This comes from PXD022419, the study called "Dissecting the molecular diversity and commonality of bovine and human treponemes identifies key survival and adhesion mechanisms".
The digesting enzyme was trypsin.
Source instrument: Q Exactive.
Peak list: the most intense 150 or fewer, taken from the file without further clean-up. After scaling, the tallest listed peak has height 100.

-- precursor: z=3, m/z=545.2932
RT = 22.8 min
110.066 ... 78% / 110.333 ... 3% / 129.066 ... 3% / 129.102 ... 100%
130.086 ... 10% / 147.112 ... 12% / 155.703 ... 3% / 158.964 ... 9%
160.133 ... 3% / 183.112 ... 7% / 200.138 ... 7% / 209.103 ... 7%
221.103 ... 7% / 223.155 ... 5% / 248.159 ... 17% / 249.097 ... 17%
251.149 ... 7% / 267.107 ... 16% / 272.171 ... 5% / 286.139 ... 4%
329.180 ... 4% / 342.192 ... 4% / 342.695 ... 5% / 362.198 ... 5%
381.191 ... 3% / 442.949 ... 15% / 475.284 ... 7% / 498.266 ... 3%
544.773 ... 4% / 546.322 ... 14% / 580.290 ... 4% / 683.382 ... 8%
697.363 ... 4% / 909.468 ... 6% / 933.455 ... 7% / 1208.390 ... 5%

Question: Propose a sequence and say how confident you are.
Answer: AKEHLEATAHALNTK
Confidence: 99%

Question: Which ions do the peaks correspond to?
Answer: 147.112 = y1 | 248.159 = y2 | 362.198 = y3 | 475.284 = y4 | 683.382 = y6 | 342.192 = y6 2+ | 200.138 = b2 | 329.180 = b3 | 580.290 = b11 2+ | 129.102 = y1-H2O | 130.086 = y1-NH3 | 909.468 = y9-NH3 | 183.112 = b2-NH3 | 381.191 = b7-H2O 2+ | 933.455 = b9-H2O

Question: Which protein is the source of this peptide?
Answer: Trans-2-enoyl-CoA reductase [NADH] (fabV, A0AA87NUI4, Treponema medium), residues 247 to 261.

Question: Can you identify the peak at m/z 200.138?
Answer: Assignment for m/z 200.138: b2, i.e. the first 2 residues (AK), charge 1+.

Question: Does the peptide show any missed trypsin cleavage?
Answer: 1, C-terminal to K2.